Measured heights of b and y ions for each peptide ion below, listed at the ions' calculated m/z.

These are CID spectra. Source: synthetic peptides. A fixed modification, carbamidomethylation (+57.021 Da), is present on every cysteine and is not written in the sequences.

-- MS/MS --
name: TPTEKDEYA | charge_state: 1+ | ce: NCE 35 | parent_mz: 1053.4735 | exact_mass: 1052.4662
429.20 -> 4 b4
557.29 -> 11 b5
625.28 -> 9 y5
672.32 -> 12 b6
754.33 -> 6 y6
801.36 -> 34 b7
855.37 -> 12 y7
952.43 -> 3 y8
964.43 -> 100 b8

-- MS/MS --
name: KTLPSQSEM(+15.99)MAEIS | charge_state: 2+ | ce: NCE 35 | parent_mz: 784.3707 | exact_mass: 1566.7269
343.23 -> 9 b3
348.18 -> 2 y3
419.21 -> 1 y4
527.32 -> 1 b5
550.25 -> 2 y5
610.79 -> 3 b11^2
655.38 -> 7 b6
675.31 -> 40 b12^2
697.29 -> 4 y6
731.85 -> 100 b13^2
742.41 -> 2 b7
871.45 -> 3 b8
913.36 -> 2 y8
1018.49 -> 2 b9
1149.53 -> 2 b10
1220.56 -> 9 b11
1225.51 -> 9 y11
1349.61 -> 12 b12

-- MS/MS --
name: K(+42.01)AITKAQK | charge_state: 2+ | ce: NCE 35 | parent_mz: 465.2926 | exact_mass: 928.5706
147.11 -> 9 y1
228.64 -> 1 b4^2
242.15 -> 29 b2
275.17 -> 3 y2
288.18 -> 4 y5^2
292.69 -> 1 b5^2
328.21 -> 1 b6^2
344.72 -> 5 y6^2
346.21 -> 13 y3
355.23 -> 29 b3
380.24 -> 7 y7^2
392.24 -> 6 b7^2
456.28 -> 100 b4
474.30 -> 11 y4
575.35 -> 35 y5
584.38 -> 11 b5
655.41 -> 7 b6
688.44 -> 67 y6
759.47 -> 16 y7
783.47 -> 19 b7

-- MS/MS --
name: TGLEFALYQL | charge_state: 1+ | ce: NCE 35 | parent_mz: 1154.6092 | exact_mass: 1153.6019
423.22 -> 2 y3
536.31 -> 2 y4
548.27 -> 3 b5
607.34 -> 4 y5
619.31 -> 15 b6
732.39 -> 48 b7
754.41 -> 9 y6
883.46 -> 2 y7
895.46 -> 100 b8
996.54 -> 1 y8
1023.51 -> 97 b9

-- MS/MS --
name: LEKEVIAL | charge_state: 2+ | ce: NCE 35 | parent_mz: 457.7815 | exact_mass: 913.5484
132.10 -> 11 y1
203.14 -> 59 y2
243.13 -> 34 b2
316.22 -> 13 y3
356.72 -> 4 b6^2
371.23 -> 4 b3
392.23 -> 65 b7^2
401.24 -> 14 y7^2
415.29 -> 2 y4
500.27 -> 2 b4
544.33 -> 4 y5
599.34 -> 26 b5
672.43 -> 72 y6
712.42 -> 100 b6
783.46 -> 98 b7
801.47 -> 10 y7

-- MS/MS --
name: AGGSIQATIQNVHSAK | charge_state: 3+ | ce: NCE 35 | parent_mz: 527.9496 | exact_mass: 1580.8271
186.09 -> 1 b3
273.12 -> 2 b4
305.18 -> 1 y3
386.20 -> 3 b5
442.24 -> 1 y4
448.75 -> 2 y8^2
499.27 -> 8 y9^2
514.26 -> 2 b6
534.79 -> 6 y10^2
598.82 -> 46 y11^2
655.35 -> 25 y6
698.88 -> 17 y13^2
718.37 -> 9 b15^2
727.39 -> 100 y14^2
755.90 -> 58 y15^2
783.41 -> 2 y7

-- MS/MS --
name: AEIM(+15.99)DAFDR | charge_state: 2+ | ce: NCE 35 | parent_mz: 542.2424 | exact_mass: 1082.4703
175.12 -> 3 y1
201.09 -> 10 b2
290.15 -> 8 y2
314.17 -> 10 b3
385.66 -> 2 y6^2
437.21 -> 17 y3
442.20 -> 100 y7^2
461.21 -> 13 b4
506.72 -> 3 y8^2
508.25 -> 9 y4
576.23 -> 4 b5
623.28 -> 29 y5
647.27 -> 5 b6
770.31 -> 29 y6
794.34 -> 3 b7
883.40 -> 26 y7
909.37 -> 2 b8

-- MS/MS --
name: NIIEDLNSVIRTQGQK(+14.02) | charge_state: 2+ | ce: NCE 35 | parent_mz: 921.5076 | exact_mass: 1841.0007
289.19 -> 2 y2
341.22 -> 8 b3
346.21 -> 10 y3
470.26 -> 2 b4
472.29 -> 2 y8^2
474.27 -> 4 y4
515.80 -> 1 y9^2
572.83 -> 5 y10^2
575.31 -> 18 y5
585.29 -> 9 b5
629.37 -> 100 y11^2
634.35 -> 1 b11^2
684.88 -> 2 b12^2
686.88 -> 51 y12^2
698.37 -> 5 b6
731.42 -> 32 y6
751.40 -> 17 y13^2
777.42 -> 4 b14^2
807.94 -> 74 y14^2
812.41 -> 3 b7
841.45 -> 2 b15^2
844.50 -> 25 y7
864.49 -> 14 y15^2
899.45 -> 20 b8
943.57 -> 13 y8
998.52 -> 3 b9
1030.60 -> 26 y9
1111.60 -> 4 b10
1144.64 -> 30 y10
1257.73 -> 28 y11
1267.70 -> 13 b11
1368.75 -> 5 b12
1372.75 -> 16 y12
1496.81 -> 12 b13
1501.80 -> 19 y13
1553.83 -> 6 b14
1614.88 -> 8 y14
1681.89 -> 11 b15

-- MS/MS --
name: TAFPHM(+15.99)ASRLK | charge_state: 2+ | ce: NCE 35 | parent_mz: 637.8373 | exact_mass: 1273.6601
320.16 -> 6 b3
416.30 -> 3 y3
429.73 -> 18 y7^2
430.19 -> 9 b8^2
478.26 -> 100 y8^2
503.33 -> 6 y4
508.24 -> 9 b9^2
551.79 -> 50 y9^2
554.27 -> 6 b5
564.78 -> 12 b10^2
574.37 -> 38 y5
587.31 -> 6 y10^2
701.31 -> 3 b6
721.40 -> 15 y6
772.34 -> 3 b7
858.46 -> 6 y7
859.38 -> 3 b8
955.51 -> 35 y8
1015.48 -> 3 b9
1128.56 -> 6 b10

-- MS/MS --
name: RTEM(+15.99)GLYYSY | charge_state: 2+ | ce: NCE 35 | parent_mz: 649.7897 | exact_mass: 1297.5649
269.11 -> 44 y2
387.20 -> 3 b3
432.18 -> 34 y3
434.21 -> 5 b7^2
515.74 -> 28 b8^2
534.23 -> 4 b4
559.25 -> 100 b9^2
591.26 -> 1 b5
595.24 -> 29 y4
704.34 -> 56 b6
765.35 -> 2 y6
867.40 -> 77 b7
912.38 -> 2 y7
1030.47 -> 87 b8
1117.50 -> 29 b9

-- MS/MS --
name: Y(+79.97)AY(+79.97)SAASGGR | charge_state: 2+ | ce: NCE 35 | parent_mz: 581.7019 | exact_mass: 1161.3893
175.12 -> 17 y1
289.16 -> 28 y3
303.15 -> 2 y7^2
315.07 -> 12 b2
376.19 -> 88 y4
424.67 -> 6 y8^2
447.23 -> 72 y5
460.19 -> 29 y9^2
518.27 -> 59 y6
558.10 -> 100 b3
605.30 -> 98 y7
645.14 -> 24 b4
716.17 -> 33 b5
787.21 -> 55 b6
848.33 -> 70 y8
874.24 -> 14 b7
931.26 -> 2 b8
988.28 -> 10 b9